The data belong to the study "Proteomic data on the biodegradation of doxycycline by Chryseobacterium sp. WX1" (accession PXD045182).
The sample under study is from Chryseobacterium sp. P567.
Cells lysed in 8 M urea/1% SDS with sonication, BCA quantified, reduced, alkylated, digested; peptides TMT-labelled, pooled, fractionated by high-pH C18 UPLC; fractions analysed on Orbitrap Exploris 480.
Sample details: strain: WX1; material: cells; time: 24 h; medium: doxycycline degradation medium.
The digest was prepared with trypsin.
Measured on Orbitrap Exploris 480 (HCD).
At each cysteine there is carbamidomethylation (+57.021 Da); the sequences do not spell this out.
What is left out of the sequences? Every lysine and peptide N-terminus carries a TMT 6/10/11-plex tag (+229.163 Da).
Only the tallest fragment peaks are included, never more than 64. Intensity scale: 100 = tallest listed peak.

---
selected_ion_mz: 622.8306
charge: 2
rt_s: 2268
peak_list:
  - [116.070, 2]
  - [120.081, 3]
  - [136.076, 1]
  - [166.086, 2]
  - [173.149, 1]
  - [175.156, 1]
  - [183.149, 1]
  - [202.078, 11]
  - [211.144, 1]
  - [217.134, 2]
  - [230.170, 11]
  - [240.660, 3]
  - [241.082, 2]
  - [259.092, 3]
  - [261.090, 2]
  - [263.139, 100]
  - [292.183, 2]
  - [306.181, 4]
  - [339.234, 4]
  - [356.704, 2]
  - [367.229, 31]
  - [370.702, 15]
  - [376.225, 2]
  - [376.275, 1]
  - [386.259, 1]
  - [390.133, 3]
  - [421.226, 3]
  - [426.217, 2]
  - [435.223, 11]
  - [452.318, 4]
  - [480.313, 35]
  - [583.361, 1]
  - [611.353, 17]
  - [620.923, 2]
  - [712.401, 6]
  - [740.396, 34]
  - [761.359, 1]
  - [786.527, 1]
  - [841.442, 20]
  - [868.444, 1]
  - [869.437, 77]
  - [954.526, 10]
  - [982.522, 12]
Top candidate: HIMEELPF, probability 0.99
Mods: only the fixed ones | Formula: C55[13C]4H90N11[15N]O15S | Mass error: -0.6 ppm | Matched intensity: 91% | Cleavages seen: 7 of 7 | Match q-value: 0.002
Labelled peaks: 120.081 -> immonium F; 166.086 -> y(1); 183.149 -> LP-CO internal; 211.144 -> LP internal; 230.170 -> whole tag; 241.082 -> EE-H2O internal; 259.092 -> EE internal; 261.090 -> ME internal; 263.139 -> y(2); 339.234 -> a(1); 367.229 -> b(1); 370.702 -> b(4)^2; 376.225 -> y(3); 390.133 -> MEE internal; 426.217 -> b(5)-H2O^2; 435.223 -> b(5)^2; 452.318 -> a(2); 480.313 -> b(2); 583.361 -> a(3); 611.353 -> b(3); 712.401 -> a(4); 740.396 -> b(4); 841.442 -> a(5); 869.437 -> b(5); 954.526 -> a(6); 982.522 -> b(6)